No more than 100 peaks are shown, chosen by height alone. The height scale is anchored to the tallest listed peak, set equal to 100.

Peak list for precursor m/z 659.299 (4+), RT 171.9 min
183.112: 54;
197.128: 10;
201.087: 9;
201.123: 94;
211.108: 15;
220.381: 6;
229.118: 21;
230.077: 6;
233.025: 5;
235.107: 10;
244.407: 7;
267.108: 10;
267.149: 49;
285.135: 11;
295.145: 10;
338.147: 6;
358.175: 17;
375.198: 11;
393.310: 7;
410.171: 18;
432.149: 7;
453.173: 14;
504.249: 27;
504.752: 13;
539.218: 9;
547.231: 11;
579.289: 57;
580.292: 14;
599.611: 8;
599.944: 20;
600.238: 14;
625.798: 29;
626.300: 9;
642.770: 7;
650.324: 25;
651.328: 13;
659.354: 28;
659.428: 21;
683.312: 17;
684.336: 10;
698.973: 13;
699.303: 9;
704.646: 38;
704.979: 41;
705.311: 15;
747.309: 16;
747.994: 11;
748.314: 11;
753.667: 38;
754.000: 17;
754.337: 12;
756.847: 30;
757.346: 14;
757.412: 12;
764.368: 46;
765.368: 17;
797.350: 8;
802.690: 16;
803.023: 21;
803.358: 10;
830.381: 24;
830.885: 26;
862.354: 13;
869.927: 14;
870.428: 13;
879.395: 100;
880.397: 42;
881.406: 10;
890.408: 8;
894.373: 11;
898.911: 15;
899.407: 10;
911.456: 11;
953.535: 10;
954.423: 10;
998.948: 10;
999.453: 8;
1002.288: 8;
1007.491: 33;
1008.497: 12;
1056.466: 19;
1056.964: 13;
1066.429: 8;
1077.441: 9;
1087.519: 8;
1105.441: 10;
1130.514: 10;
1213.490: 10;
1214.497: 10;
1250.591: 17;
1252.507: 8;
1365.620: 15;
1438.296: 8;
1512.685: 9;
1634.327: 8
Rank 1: EVFFDAEHFFDGWKDNAGFAER
Probability correct: 99%
Lower-ranked matches: n/a
Calculated monoisotopic mass: 2633.1612 Da
Cleavages seen: 15 of 21
From protein: Citramalate synthase (leuA-1, Q8KES0)
Protein positions: 138-159
Observed mass: 2633.167 Da
Order taken from the database: E1-V2, A6-E7, G12-W13, G18-F19, A20-R22
Peak assignments:
ion	m/z
internal AE	201.087
a2	201.123
b2-18	211.108
b2	229.118
internal DN	230.077
internal EH	267.108
internal FF-28	267.149
internal HF	285.135
internal FF	295.145
internal AEH	338.147
b3-18	358.175
y3	375.198
internal FFD	410.171
internal DAEH	453.173
y9(2+)	504.249
y9(2+) M+1	504.752
internal HFFD	547.231
y5	579.289
y5 M+1	580.292
y15(3+)	599.611
y11(2+)	625.798
y11(2+) M+1	626.300
y6	650.324
y6 M+1	651.328
y12(2+)	683.312
y18(3+)	704.646
y18(3+) M+1	704.979
y18(3+) M+2	705.311
y19(3+)	753.667
y19(3+) M+1	754.000
y19(3+) M+2	754.337
y13(2+)	756.847
y13(2+) M+1	757.346
y7	764.368
y7 M+1	765.368
y20(3+)	802.690
y20(3+) M+1	803.023
y20(3+) M+2	803.358
y14(2+)	830.381
y14(2+) M+1	830.885
y8	879.395
y8 M+1	880.397
y8 M+2	881.406
y15(2+)	898.911
y15(2+) M+1	899.407
y16-18(2+)	954.423
y17(2+)	998.948
y17(2+) M+1	999.453
y9	1007.491
y9 M+1	1008.497
y18(2+)	1056.466
y18(2+) M+1	1056.964
y11	1250.591
y12	1365.620
y13	1512.685

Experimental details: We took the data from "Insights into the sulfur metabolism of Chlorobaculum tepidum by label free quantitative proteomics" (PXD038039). organism=Chlorobaculum tepidum TLS. Experimental condition: material: whole cell lysate; time: 40 hours post incubation. Peptides were produced with trypsin as the protease. Ions fragmented via HCD.